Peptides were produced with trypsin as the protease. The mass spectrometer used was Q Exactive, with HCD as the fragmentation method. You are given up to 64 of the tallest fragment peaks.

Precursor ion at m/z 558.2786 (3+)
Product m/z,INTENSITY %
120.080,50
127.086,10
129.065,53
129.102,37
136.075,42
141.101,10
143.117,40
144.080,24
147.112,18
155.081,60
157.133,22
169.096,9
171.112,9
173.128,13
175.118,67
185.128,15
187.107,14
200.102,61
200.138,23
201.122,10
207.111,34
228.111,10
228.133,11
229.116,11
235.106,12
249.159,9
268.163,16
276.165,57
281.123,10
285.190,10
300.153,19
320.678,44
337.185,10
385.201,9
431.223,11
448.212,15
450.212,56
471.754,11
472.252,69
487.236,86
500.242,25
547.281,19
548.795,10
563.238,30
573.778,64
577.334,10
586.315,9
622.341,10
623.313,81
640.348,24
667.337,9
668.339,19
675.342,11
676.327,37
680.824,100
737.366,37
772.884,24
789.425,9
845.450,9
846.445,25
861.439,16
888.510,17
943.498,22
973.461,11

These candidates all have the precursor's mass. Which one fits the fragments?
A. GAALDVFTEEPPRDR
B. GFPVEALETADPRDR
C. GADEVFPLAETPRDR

A, namely GAALDVFTEEPPRDR. b and y ions with a match: 12 for A, 1 for B and 3 for C.

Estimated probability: 0.99
Marked peaks: 175.118 = y1, 640.348 = y5, 320.678 = y5++, 385.201 = y6++, 500.242 = y8++, 573.778 = y9++, 623.313 = y10++, 680.824 = y11++, 737.366 = y12++, 772.884 = y13++, 129.065 = b2, 200.102 = b3, 622.341 = y5-H2O, 300.153 = int(ALD), 120.080 = imm(F)